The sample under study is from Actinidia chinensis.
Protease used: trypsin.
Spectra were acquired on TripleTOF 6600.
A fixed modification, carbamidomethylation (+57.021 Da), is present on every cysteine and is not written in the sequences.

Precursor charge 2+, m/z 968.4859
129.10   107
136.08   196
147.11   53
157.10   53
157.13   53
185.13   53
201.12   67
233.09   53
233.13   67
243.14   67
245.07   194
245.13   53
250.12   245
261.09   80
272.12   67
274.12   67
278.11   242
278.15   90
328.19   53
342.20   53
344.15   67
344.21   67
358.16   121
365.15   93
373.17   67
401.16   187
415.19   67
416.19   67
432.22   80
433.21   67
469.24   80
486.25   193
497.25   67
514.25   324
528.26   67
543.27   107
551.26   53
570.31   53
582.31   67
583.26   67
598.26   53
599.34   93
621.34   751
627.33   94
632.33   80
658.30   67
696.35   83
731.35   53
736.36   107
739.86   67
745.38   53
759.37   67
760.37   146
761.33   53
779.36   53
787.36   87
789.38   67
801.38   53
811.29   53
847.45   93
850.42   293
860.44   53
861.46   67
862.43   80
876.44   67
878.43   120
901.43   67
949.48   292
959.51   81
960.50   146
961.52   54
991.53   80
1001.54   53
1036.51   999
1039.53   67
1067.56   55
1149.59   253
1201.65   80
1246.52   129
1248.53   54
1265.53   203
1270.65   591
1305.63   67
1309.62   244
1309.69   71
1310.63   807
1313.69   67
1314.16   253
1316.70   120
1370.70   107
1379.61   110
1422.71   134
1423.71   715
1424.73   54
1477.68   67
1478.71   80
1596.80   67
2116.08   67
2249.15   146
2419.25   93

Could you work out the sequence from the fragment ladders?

With a charge of 2+, the precursor at m/z 968.4859 amounts to 1934.957 Da as a neutral molecule.

y ions read from the C-terminal end; the starting point is water plus a proton (19.018):
y1 147.11: +128.09 = K
y2 278.15: +131.04 = M
y? 621.34: +343.19 = an unassigned stretch
y? 736.36: +115.02 = D
y? 850.42: +114.06 = N
y? 949.48: +99.06 = V
y? 1036.51: +87.03 = S
y? 1149.59: +113.08 = L/I
y? 1309.62: +160.03 = C(+57.02)
y? 1422.71: +113.09 = L/I
Step from the last y ion to MH+: 513.25 = an unassigned stretch

b ladder as read from the N-terminus, with a proton (1.007) as the base:
b? 157.10: +156.09 = tentatively R, or G + V, order unknown
b? 272.12: +115.02 = D
b? 401.16: +129.04 = E
b? 514.25: +113.09 = L/I
b? 627.33: +113.08 = L/I
b? 787.36: +160.03 = C(+57.02)

Sequence with mass gaps: [gap 156.09]DELLCLSVND[gap 343.19]MK. L stands for leucine or isoleucine, which have the same mass.

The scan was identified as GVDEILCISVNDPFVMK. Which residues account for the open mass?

156.09 = GV (calculated 156.090)
343.19 = PFV (calculated 343.190)
Peptide mass: 1934.948 Da (calculated).

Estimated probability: 99%
Assignments:
129.10 a2
147.11 y1
157.10 b2
272.12 b3
278.15 y2
358.16 internal DEI
373.17 a4
401.16 b4
486.25 a5
514.25 b5
599.34 a6
621.34 y5
627.33 b6
736.36 y6
759.37 a7
787.36 b7
850.42 y7
949.48 y8
1036.51 y9
1149.59 y10
1309.62 y11
1422.71 y12